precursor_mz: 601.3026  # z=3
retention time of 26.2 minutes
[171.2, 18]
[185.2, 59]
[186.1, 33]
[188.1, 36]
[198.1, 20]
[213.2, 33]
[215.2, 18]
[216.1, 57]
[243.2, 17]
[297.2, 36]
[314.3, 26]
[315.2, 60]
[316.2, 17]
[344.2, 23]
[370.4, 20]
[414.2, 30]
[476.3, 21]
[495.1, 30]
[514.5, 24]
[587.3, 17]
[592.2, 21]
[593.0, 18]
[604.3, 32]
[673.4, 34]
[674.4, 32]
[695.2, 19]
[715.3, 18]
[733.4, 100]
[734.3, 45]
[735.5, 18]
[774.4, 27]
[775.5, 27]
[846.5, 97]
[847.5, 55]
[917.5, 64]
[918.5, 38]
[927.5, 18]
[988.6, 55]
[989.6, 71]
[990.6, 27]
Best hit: NTVVTGGQQAIEQEAEK (confident)
Elemental formula: C74H124N22O30
Monoisotopic mass: 1800.8854 Da
Share of listed intensity explained: 54%
Bonds covered: 8 of 16
Measured neutral mass: 1800.886 Da
Order taken from the database: N1-T2, T5-Q9, E14-K17
Peak identities:
y4+	476.3
y5+	604.3
y6+	733.4
y7+	846.5
y8+	917.5
y13++	695.2
b2+	216.1
b3+	315.2
b4+	414.2
y6-H2O+	715.3
b2-H2O+	198.1
b3-H2O+	297.2
b8-H2O++	370.4
a2+	188.1
y10++ or y5-NH3+	587.3
y6+ 13C	734.3
y7+ 13C	847.5
y8+ 13C	918.5

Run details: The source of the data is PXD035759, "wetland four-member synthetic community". The protease here was trypsin. Instrument: LTQ Orbitrap Elite, HCD. Low-resolution MS/MS; allow 0.5 m/z on fragment masses.